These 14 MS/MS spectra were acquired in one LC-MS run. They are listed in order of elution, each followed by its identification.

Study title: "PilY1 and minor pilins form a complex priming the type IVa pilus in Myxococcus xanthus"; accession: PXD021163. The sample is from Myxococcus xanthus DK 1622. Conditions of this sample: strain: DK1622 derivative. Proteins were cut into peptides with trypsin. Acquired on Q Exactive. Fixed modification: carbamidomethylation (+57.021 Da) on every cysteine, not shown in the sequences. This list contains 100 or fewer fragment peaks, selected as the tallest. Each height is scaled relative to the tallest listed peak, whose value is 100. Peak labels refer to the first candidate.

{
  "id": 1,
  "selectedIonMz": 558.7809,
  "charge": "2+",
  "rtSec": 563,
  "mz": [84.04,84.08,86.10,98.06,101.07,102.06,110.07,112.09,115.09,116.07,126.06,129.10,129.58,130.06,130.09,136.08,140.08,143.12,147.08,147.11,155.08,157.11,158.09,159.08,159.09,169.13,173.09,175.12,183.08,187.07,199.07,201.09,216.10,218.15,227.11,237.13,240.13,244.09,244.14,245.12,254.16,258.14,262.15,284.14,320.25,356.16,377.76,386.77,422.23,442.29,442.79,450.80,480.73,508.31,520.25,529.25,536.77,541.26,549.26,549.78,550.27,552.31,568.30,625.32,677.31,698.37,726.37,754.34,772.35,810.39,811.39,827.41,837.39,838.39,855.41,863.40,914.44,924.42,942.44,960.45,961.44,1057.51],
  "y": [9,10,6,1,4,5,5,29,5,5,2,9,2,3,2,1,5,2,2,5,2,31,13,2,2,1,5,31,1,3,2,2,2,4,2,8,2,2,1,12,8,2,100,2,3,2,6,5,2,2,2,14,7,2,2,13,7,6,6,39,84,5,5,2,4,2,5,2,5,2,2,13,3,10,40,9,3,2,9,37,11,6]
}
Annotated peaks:
y1 +R	175.12
y2 +S	262.15
y5 +GTE	549.26
y6 +Q	677.31
y7 +W	863.40
y8 +P	960.45
y8^2	480.73
b2 +RP	254.16
b4 +WQ	568.30
b5 +G	625.32
b6 +T	726.37
b7 +E	855.41
b8 +S	942.44
y1-H2O	157.11
y1-NH3	158.09
y2-H2O	244.14
y2-NH3	245.12
b2-NH3	237.13
b3-H2O	422.23
b7-H2O	837.39
b7-NH3	838.39
b8-H2O	924.42
a6	698.37
a7	827.41
a8	914.44
p-H2O^2	549.78
p-NH3^2	550.27
int GT	159.08
int PW	284.14
immonium E-H2O	84.04
immonium Q	101.07
immonium E	102.06
immonium R-NH3	112.09
immonium W	159.09
Peptide candidates:
1) RPWQGTESR (confidence 99%)

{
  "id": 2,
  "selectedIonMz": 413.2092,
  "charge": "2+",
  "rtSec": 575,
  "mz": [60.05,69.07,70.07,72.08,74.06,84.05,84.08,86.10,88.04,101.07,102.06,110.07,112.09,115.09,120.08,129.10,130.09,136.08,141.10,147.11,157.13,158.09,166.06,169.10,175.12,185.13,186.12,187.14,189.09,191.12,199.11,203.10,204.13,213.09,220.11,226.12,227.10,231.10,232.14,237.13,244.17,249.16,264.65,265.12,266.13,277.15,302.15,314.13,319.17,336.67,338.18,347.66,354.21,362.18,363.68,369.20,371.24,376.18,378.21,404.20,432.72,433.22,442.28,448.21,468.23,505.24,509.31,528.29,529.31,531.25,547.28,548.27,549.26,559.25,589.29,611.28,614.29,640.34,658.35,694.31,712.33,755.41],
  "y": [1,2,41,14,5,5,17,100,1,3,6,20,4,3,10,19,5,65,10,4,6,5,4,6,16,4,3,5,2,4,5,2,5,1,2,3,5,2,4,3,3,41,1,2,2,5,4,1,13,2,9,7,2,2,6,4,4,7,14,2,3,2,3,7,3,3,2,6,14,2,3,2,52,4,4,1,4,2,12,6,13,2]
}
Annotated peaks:
y1 +R	175.12
y2 +G	232.14
y3 +S	319.17
y4 +E	448.21
y5 +T	549.26
y6 +Y	712.33
b2 +LY	277.15
b3 +T	378.21
y1-NH3	158.09
y3-NH3	302.15
y5-H2O	531.25
y5-H2O^2	266.13
y6-H2O	694.31
y6-H2O^2	347.66
a2	249.16
p-H2O^2	404.20
int TE-CO	203.10
int TE-H2O	213.09
int TE	231.10
int YT	265.12
immonium S	60.05
immonium T	74.06
immonium E-H2O	84.05
immonium L/I	86.10
immonium E	102.06
immonium R-NH3	112.09
immonium Y	136.08
Peptide candidates:
1) LYTESGR (confidence 99%)
Likely co-fragmented peptide: APESAPVR (2+, m/z 413.72): b2 169.10, y3 371.24, y4 442.28, y5 529.31, y6 658.35, y7 755.41

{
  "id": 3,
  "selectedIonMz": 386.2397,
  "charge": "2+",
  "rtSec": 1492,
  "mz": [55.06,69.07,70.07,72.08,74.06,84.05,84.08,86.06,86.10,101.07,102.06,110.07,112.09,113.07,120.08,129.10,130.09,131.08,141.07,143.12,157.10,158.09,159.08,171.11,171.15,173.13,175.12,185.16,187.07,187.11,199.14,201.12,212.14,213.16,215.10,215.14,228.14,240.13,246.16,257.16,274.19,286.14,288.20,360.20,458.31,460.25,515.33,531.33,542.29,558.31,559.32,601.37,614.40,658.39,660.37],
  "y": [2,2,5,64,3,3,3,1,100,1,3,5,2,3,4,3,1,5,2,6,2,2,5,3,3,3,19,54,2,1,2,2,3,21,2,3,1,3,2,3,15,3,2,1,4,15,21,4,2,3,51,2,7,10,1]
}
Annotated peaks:
y1 +R	175.12
y2 +V	274.19
y4 +GE	460.25
y5 +V	559.32
y6 +V	658.39
b2 +IV	213.16
y1-NH3	158.09
y2-NH3	257.16
y5-NH3	542.29
a2	185.16
int VG-CO	129.10
int VG	157.10
int GE-CO	159.08
int VV-CO	171.15
int GE	187.07
int VV	199.14
int VGE	286.14
immonium V	72.08
immonium E-H2O	84.05
immonium L/I	86.10
immonium E	102.06
immonium R-NH3	112.09
Peptide candidates:
1) IVVGEVR (confidence 99%)

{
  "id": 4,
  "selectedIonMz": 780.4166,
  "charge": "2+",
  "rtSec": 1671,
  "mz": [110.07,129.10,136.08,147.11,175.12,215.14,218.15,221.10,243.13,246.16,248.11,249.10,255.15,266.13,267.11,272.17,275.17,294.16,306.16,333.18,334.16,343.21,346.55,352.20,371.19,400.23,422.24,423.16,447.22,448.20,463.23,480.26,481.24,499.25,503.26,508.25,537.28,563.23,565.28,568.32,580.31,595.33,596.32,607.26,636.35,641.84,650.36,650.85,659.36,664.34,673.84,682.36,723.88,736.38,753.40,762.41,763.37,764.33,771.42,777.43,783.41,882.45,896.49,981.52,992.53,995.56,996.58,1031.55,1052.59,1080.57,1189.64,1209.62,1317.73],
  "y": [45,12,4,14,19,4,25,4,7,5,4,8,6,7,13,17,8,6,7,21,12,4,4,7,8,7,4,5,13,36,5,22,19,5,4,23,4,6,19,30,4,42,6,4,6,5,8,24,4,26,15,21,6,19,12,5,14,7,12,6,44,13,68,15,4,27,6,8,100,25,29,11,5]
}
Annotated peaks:
y1 +R	175.12
y2 +P	272.17
y3 +A	343.21
y4 +G	400.23
y6 +PA	568.32
y7 +N	682.36
y8 +T	783.41
y9 +L	896.49
y10 +V	995.56
y11 +G	1052.59
y12 +H	1189.64
y12^2	595.33
y13 +Q	1317.73
y13^2	659.36
y14^2 +E	723.88
b2 +LE	243.13
b3 +Q	371.19
b4 +H	508.25
b5 +G	565.28
b6 +V	664.34
b7 +L	777.43
b9 +TN	992.53
y2-NH3	255.15
y7-NH3^2	333.18
y13-H2O^2	650.36
y13-NH3^2	650.85
a2	215.14
a4	480.26
a5	537.28
a6	636.35
p-H2O^2	771.42
int QH	266.13
int HGV	294.16
immonium H	110.07
Peptide candidates:
1) LEQHGVLTNPAGAPR (confidence 99%)
Likely co-fragmented peptide: LTHEVVEHLQEAR (2+, m/z 780.91): y2 246.16, b3 352.20, b4 481.24, y4 503.26, b5 580.31, y6 753.40, y7 882.45, y8 981.52, y10 1209.62

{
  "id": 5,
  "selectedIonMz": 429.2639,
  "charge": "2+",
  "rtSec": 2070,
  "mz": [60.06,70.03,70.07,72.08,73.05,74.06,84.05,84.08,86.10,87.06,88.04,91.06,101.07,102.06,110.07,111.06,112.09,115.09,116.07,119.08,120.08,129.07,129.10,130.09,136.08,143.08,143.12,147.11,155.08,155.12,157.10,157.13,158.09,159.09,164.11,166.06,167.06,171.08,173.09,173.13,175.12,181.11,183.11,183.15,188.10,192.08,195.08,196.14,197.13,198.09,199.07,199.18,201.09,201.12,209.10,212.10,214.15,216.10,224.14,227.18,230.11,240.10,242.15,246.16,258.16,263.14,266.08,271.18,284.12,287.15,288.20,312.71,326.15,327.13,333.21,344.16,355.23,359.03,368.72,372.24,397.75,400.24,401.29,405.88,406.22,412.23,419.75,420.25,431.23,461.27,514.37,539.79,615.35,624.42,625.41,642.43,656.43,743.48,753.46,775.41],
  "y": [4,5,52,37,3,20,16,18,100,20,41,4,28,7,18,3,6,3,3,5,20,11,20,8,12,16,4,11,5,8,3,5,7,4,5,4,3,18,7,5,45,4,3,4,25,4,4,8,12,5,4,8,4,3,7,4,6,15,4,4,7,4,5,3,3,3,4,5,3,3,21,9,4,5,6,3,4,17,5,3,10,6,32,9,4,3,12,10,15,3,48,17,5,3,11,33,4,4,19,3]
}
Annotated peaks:
y1 +R	175.12
y2 +L	288.20
y3 +I	401.29
y4 +L	514.37
y5 +Q	642.43
y6 +T	743.48
y6^2	372.24
b2 +NT	216.10
b3 +Q	344.16
y1-NH3	158.09
y2-NH3	271.18
y5-NH3	625.41
b2-H2O	198.09
b2-NH3	199.07
b3-H2O	326.15
b3-NH3	327.13
a1	87.06
a2	188.10
p-H2O^2	420.25
immonium T	74.06
immonium Q-NH3	84.05
immonium L/I	86.10
immonium Q	101.07
immonium R-NH3	112.09
Peptide candidates:
1) NTQLILR (confidence 99%)

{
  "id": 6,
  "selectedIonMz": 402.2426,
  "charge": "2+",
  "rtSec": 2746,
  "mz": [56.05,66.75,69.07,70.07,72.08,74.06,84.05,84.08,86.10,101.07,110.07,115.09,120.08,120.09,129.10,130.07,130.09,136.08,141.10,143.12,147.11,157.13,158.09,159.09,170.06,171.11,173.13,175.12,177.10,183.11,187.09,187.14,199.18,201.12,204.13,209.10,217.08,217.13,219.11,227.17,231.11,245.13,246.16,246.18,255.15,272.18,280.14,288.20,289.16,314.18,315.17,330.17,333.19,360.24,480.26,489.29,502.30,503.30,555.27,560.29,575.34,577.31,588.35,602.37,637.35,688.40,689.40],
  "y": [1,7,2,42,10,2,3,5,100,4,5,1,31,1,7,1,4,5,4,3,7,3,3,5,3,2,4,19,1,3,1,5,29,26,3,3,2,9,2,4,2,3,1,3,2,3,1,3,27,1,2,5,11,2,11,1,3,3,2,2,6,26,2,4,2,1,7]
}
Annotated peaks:
y1 +R	175.12
y2 +A	246.16
y3 +S	333.19
y4 +F	480.26
y5 +P	577.31
y5^2	289.16
b2 +LI	227.17
y1-NH3	158.09
y5-NH3	560.29
a2	199.18
int PF-CO	217.13
int PF	245.13
immonium P	70.07
immonium L/I	86.10
immonium F	120.08
Peptide candidates:
1) LIPFSAR (confidence 99%)

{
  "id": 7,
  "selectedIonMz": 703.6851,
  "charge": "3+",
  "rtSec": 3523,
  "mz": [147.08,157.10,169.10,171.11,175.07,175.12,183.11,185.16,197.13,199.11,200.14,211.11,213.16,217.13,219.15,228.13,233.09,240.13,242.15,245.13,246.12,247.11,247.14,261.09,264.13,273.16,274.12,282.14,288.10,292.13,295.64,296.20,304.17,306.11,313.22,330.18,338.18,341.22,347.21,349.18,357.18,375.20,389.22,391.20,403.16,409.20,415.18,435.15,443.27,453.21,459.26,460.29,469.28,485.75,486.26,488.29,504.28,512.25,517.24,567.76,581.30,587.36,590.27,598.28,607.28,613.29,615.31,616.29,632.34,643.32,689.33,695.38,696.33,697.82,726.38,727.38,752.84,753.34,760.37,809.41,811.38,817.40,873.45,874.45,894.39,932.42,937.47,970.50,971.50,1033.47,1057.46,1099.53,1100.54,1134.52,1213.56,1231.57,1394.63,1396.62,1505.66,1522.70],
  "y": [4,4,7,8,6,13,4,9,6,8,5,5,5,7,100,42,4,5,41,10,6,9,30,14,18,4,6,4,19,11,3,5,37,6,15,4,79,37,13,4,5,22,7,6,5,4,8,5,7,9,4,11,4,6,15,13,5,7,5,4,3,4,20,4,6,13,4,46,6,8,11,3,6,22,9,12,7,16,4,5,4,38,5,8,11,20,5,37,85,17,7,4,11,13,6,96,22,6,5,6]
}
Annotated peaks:
y1 +R	175.12
y2 +Y	338.18
y3 +D	453.21
y4 +H	590.27
y4^2	295.64
y5 +V	689.33
y6 +A	760.37
y7 +G	817.40
y7^2	409.20
y8 +D	932.42
y9 +T	1033.47
y9^2	517.24
y10 +T	1134.52
y10^2	567.76
y11 +P	1231.57
y11^2	616.29
y12 +Y	1394.63
y12^2	697.82
y13 +Q	1522.70
y14^2 +V	811.38
b2 +FV	247.14
b3 +G	304.17
b4 +A	375.20
b5 +L	488.29
b6 +V	587.36
y11-H2O	1213.56
y11-H2O^2	607.28
y13-NH3	1505.66
y13-H2O^2	752.84
y13-NH3^2	753.34
a2	219.15
a4	347.21
a5	460.29
int VG	157.10
int AV	171.11
int LV-CO	185.16
int PT	199.11
int VQ-CO	200.14
int LV	213.16
int VQ	228.13
int GAL	242.15
int QY-CO	264.13
int QY	292.13
int LVQ	341.22
int VQY	391.20
int PTTD	415.18
int LVQY	504.28
Peptide candidates:
1) FVGALVQYPTTDGAVHDYR (confidence 99%)
Likely co-fragmented peptide: SSMEPFLTYSSR (2+, m/z 702.83): b2 175.07, b3 306.11, y3 349.18, b4 435.15, y4 512.25, y5 613.29, y6 726.38, y7 873.45, y8 970.50, y9 1099.53

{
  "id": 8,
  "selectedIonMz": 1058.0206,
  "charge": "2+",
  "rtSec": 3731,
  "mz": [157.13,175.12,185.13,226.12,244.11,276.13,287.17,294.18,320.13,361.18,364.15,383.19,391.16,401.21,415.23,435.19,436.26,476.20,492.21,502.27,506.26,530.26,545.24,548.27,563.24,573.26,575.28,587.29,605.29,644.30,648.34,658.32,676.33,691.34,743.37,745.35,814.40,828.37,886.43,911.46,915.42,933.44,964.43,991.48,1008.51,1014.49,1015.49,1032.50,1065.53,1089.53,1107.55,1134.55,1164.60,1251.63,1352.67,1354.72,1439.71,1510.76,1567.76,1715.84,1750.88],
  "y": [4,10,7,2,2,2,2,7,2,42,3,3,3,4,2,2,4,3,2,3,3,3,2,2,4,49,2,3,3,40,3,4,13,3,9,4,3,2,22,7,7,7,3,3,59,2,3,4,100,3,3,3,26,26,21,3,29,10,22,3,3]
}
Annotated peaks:
y1 +R	175.12
y3 +GE	361.18
y4 +D	476.20
y5 +P	573.26
y6 +A	644.30
y7 +V	743.37
y8 +A	814.40
y9 +P	911.46
y10 +P	1008.51
y11 +G	1065.53
y12 +V	1164.60
y13 +S	1251.63
y14 +T	1352.67
y15 +S	1439.71
y16 +A	1510.76
y17 +G	1567.76
b2 +AL	185.13
b4 +TD	401.21
b5 +F	548.27
b6 +G	605.29
b7 +A	676.33
y10-NH3	991.48
b4-H2O	383.19
b5-H2O	530.26
b6-H2O	587.29
b7-H2O	658.32
b8-H2O	745.35
b10-H2O	933.44
b11-H2O	1032.50
b12-H2O	1089.53
a2	157.13
a7	648.34
int FGA	276.13
int DFG	320.13
int TDF	364.15
int DFGA	391.16
int PPAVA	436.26
Peptide candidates:
1) ALTDFGASTSVGPPAVAPDGER (confidence 99%)

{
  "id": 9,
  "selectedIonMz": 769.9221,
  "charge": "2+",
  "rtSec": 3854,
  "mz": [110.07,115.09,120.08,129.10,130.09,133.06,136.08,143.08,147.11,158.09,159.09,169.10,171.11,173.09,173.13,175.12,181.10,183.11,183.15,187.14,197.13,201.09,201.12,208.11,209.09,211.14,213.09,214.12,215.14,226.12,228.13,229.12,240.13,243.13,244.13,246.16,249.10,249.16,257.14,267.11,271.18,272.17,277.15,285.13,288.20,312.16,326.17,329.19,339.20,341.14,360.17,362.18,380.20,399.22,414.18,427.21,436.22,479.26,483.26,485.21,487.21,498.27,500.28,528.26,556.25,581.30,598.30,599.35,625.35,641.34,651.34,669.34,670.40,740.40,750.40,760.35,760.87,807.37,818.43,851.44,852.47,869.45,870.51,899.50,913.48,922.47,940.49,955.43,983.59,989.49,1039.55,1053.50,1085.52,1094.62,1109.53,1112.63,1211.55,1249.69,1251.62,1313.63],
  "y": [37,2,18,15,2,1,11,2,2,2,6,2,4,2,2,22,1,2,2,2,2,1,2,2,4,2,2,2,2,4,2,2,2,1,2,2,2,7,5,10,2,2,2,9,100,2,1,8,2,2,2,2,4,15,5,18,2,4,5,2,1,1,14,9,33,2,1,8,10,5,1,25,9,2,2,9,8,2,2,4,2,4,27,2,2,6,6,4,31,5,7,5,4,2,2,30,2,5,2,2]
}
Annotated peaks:
y1 +R	175.12
y2 +I	288.20
y4 +PD	500.28
y5 +V	599.35
y6 +A	670.40
y8 +VT	870.51
y9 +L	983.59
y10 +E	1112.63
y11 +H	1249.69
y11^2	625.35
b2 +AA	143.08
b4 +FH	427.21
b5 +E	556.25
b6 +L	669.34
b8 +VT	869.45
b9 +A	940.49
b10 +V	1039.55
b12 +PD	1251.62
y1-NH3	158.09
y2-NH3	271.18
y4-NH3	483.26
y10-H2O	1094.62
b7-H2O	750.40
b8-H2O	851.44
b9-H2O	922.47
a2	115.09
a4	399.22
a5	528.26
a6	641.34
int AV	171.11
int TA	173.09
int VT-CO	173.13
int VT-H2O	183.11
int VP	197.13
int VT	201.12
int PD	213.09
int EL-CO	215.14
int DI	229.12
int EL	243.13
int HE-H2O	249.10
int FH-CO	257.14
int HE	267.11
int FH	285.13
int VPD	312.16
int PDI	326.17
int HEL-H2O	362.18
int HEL	380.20
int FHE	414.18
int HELV	479.26
int AFHE	485.21
immonium H	110.07
immonium F	120.08
Peptide candidates:
1) AAFHELVTAVPDIR (confidence 99%)

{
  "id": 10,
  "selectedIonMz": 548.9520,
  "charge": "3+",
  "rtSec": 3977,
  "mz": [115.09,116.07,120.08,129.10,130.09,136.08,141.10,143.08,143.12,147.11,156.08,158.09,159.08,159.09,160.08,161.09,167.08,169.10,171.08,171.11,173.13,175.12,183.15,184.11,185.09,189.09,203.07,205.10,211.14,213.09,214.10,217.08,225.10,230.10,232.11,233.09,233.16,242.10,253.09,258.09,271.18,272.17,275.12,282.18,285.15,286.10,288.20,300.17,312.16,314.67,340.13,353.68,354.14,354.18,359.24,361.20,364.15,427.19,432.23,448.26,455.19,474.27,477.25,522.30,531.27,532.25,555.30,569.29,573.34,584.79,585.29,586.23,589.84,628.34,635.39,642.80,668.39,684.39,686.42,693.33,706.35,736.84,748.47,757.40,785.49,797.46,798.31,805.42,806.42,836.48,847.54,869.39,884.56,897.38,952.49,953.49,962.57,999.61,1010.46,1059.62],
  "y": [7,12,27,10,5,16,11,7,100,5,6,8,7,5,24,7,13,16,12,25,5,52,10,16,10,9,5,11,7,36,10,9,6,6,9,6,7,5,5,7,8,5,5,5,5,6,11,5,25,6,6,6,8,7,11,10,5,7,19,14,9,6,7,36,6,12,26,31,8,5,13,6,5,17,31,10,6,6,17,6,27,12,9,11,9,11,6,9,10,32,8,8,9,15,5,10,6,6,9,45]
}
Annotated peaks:
y1 +R	175.12
y2 +L	288.20
y3 +A	359.24
y4 +Y	522.30
y5 +I	635.39
y6 +I	748.47
y7 +V	847.54
y8 +D	962.57
y9 +P	1059.62
y13^2	757.40
b2 +MT	233.09
b5 +TDH	586.23
b7 +PD	798.31
b8 +V	897.38
b9 +I	1010.46
y1-NH3	158.09
y2-NH3	271.18
y10-H2O^2	589.84
a2	205.10
a8	869.39
int PDV	312.16
int TDH	354.14
int TTDH	455.19
immonium Y	136.08
Peptide candidates:
1) MTTDHPDVIIYALR (confidence 99%)

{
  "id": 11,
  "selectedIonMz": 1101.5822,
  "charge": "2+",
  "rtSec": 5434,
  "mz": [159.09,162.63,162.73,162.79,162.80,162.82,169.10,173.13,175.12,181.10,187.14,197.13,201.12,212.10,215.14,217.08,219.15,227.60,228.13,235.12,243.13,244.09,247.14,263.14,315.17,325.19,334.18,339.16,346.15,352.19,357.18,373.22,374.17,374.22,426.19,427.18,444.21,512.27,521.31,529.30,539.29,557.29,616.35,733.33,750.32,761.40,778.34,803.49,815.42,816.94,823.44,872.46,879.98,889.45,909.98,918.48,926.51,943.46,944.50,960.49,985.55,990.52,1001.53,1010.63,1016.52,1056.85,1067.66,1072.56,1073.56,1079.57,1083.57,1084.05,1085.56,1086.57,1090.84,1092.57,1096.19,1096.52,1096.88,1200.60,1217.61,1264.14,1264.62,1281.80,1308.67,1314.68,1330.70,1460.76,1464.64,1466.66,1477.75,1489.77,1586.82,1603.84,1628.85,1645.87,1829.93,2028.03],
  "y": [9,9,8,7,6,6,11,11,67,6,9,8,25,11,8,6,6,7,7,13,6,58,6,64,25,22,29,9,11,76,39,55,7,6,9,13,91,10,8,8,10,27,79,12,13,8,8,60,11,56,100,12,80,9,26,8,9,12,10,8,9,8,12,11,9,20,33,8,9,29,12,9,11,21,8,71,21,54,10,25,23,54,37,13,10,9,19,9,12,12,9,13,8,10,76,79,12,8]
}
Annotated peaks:
y1 +R	175.12
y3 +PT	373.22
y5 +SR	616.35
y9	960.49
y10 +L	1073.56
y12 +SG	1217.61
y13 +L	1330.70
y14 +F	1477.75
y16 +PA	1645.87
y16^2	823.44
y17^2 +L	879.98
y18^2 +E	944.50
y19^2 +N	1001.53
b2 +SL	201.12
b3 +N	315.17
b4 +E	444.21
b5 +L	557.29
b8 +PAF	872.46
b9 +L	985.55
b10 +S	1072.56
b16	1586.82
b18 +SR	1829.93
b20 +PT	2028.03
y9-NH3	943.46
y12-NH3	1200.60
y14-NH3	1460.76
y16-NH3	1628.85
b4-H2O	426.19
b4-NH3	427.18
b5-H2O	539.29
a2	173.13
p-H2O^2	1092.57
int PA	169.10
int EL-CO	215.14
int ES	217.08
int LN	228.13
int EL	243.13
int NE	244.09
int LNE-H2O	339.16
int LNE	357.18
Peptide candidates:
1) SLNELPAFLSGLSGAESRPTR (confidence 99%)

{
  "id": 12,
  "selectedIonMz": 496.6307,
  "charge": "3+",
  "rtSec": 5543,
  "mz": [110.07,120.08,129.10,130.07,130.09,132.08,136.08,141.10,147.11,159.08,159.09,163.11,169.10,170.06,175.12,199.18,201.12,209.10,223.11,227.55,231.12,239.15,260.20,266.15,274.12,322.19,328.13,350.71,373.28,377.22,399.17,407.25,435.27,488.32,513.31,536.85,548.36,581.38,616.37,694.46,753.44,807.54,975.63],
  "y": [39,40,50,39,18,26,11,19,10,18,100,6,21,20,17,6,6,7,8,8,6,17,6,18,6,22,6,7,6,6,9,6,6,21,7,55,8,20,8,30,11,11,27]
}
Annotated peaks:
y1 +K	147.11
y2 +L	260.20
y3 +L	373.28
y5 +AH	581.38
y6 +I	694.46
y7 +L	807.54
y9 +PA	975.63
y9^2	488.32
y10^2 +P	536.85
b2 +WS	274.12
y1-H2O	129.10
y1-NH3	130.09
int AP-CO	141.10
int SA	159.08
int AP	169.10
int AH	209.10
int APP	266.15
int IAH	322.19
int LIAH	435.27
immonium H	110.07
immonium W	159.09
Peptide candidates:
1) WSAAPPALIAHLLK (confidence 99%)

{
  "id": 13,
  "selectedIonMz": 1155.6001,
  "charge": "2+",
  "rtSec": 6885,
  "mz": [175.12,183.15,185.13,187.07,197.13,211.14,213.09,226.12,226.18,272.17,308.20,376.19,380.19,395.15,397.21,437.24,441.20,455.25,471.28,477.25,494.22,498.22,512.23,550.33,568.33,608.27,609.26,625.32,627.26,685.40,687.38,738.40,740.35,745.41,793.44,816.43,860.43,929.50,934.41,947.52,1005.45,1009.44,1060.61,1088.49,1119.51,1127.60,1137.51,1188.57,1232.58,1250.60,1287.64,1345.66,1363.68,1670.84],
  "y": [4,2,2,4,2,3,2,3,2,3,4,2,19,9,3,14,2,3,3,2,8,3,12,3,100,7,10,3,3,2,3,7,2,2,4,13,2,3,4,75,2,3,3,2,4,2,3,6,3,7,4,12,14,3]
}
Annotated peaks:
y4	471.28
y5 +P	568.33
y7 +PQ	793.44
y9 +PG	947.52
y10 +I	1060.61
b2 +QP	226.12
b11	1137.51
b13 +II	1363.68
y5-H2O	550.33
y9-H2O	929.50
b4-NH3	395.15
b5-NH3	494.22
b6-H2O	608.27
b6-NH3	609.26
b9-NH3	934.41
b10-NH3	1005.45
b12-H2O	1232.58
b13-H2O	1345.66
int IP-CO	183.15
int IA	185.13
int GE	187.07
int IP	211.14
int DP	213.09
int PPL	308.20
int PGPQ	380.19
int PDIA	397.21
int PPLE	437.24
int EVDP	441.20
int PGEVD	498.22
int PDIAD	512.23
int PDIADI	625.32
Peptide candidates:
1) QPGEVDPDIADIIPGPQPPLEI (confidence 90%)

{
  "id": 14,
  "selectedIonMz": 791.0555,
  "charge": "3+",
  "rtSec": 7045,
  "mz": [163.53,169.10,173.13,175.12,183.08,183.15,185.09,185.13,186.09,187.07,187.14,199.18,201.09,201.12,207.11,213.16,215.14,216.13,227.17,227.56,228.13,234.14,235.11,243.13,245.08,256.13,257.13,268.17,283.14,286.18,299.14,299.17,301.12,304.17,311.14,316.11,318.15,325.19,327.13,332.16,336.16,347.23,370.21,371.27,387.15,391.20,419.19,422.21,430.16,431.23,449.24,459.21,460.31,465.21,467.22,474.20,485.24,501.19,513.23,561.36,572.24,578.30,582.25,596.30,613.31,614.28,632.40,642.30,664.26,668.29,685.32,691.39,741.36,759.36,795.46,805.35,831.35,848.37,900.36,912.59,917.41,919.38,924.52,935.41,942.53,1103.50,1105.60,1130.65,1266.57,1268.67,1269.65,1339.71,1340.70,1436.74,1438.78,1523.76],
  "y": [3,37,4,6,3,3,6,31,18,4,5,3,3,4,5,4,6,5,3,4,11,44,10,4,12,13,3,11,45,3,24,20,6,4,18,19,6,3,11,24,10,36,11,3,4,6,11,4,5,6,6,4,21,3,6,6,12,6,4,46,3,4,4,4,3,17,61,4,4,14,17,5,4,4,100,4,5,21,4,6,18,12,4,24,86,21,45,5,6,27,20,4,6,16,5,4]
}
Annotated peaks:
y2 +SK	234.14
y3 +L	347.23
y4 +L	460.31
y5 +T	561.36
y6 +A	632.40
y7 +Y	795.46
y8 +F	942.53
y9 +Y	1105.60
y11 +AY	1339.71
y12 +P	1436.74
b2 +AL	185.13
b3 +N	299.17
b4 +A	370.21
b5 +D	485.24
b6 +E	614.28
b7 +A	685.32
b8 +Y	848.37
b9 +S	935.41
b11 +PA	1103.50
b12 +Y	1266.57
y2-H2O	216.13
y8-H2O	924.52
b5-H2O	467.22
b7-NH3	668.29
b8-NH3	831.35
b9-H2O	917.41
int PA	169.10
int LS-CO	173.13
int EA-H2O	183.08
int SP	185.09
int NA	186.09
int AD	187.07
int TL-CO	187.14
int LL-CO	199.18
int EA	201.09
int LS	201.12
int AY-CO	207.11
int TL	215.14
int LL	227.17
int LN	228.13
int AY	235.11
int DE	245.08
int SPA	256.13
int ATL-H2O	268.17
int YF-CO	283.14
int ATL	286.18
int YY-CO	299.14
int NAD	301.12
int YF	311.14
int ADE	316.11
int YAT-H2O	318.15
int YY	327.13
int PAY	332.16
int YAT	336.16
int ADEA	387.15
int AYSP	419.19
int NADE	430.16
int YATL	449.24
int YYF	474.20
int PAYYF	642.30
Peptide candidates:
1) ALNADEAYSPAYYFYATLLSK (confidence 99%)